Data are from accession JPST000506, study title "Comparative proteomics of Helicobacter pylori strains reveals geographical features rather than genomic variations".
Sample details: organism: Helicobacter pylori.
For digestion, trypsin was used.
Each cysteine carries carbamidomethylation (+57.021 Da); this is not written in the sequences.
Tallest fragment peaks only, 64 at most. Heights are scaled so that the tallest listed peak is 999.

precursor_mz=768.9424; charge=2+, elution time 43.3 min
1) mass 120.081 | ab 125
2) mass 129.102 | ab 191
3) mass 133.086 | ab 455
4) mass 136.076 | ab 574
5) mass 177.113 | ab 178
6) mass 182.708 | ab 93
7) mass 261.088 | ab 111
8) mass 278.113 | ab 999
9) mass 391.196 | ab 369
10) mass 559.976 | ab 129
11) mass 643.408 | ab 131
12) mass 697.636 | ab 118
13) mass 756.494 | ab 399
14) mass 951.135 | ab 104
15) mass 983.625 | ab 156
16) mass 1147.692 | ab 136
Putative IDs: {"YNLYNILAGVLGVK": 0.90}
Molecular formula: C73H117N17O19
Calculated monoisotopic mass: 1535.8712 Da
Mass error: -0.6 ppm
Explained intensity: 69%
Bonds covered: 5 of 13
Protein match: UDP-N-acetylmuramoyl-L-alanyl-D-glutamate--2,6-diaminopimelate ligase (murE, O26027)
Position in protein: 261-274
Taxon: Helicobacter pylori
Matched peaks: 643.408 -> y(7), 756.494 -> y(8), 983.625 -> y(10), 278.113 -> b(2), 391.196 -> b(3), 129.102 -> y(1)-H2O, 261.088 -> b(2)-NH3, 136.076 -> imm Y